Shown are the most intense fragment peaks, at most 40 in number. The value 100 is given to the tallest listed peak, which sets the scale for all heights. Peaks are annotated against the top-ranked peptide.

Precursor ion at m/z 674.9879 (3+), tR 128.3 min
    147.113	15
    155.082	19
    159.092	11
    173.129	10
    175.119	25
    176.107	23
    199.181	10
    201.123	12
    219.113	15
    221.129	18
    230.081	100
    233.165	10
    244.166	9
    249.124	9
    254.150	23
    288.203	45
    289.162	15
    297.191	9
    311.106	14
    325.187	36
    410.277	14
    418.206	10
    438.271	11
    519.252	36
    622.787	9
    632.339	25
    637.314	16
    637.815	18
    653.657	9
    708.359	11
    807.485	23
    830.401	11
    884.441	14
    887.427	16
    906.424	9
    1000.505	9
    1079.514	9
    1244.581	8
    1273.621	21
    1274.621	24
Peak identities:
- 175.119: y1
- 289.162: y2
- 418.206: y3
- 519.252: y4
- 622.787: b10++
- 632.339: y5
- 653.657: prec-CH4SO+++
- 830.401: y7-CH4SO
- 887.427: b7
- 1000.505: b8
- 1244.581: b10
Peptide matches:
  FPERIDELEDM[Oxidation]LTENR	0.99
Modified residues: oxidation on M11 | Formula: C85H135N23O32S | Precursor mass error: +2.7 ppm | Cleavages seen: 8 of 15 | Protein match: Probable NADH dehydrogenase [ubiquinone] iron-sulfur protein 2, mitochondrial (gas-1, Q93873) | Protein's organism: Caenorhabditis elegans

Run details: Organisms in this study: Caenorhabditis elegans and Homo sapiens. Proteolysis: trypsin. Peptides were fragmented with HCD and the spectra were recorded on Q Exactive HF.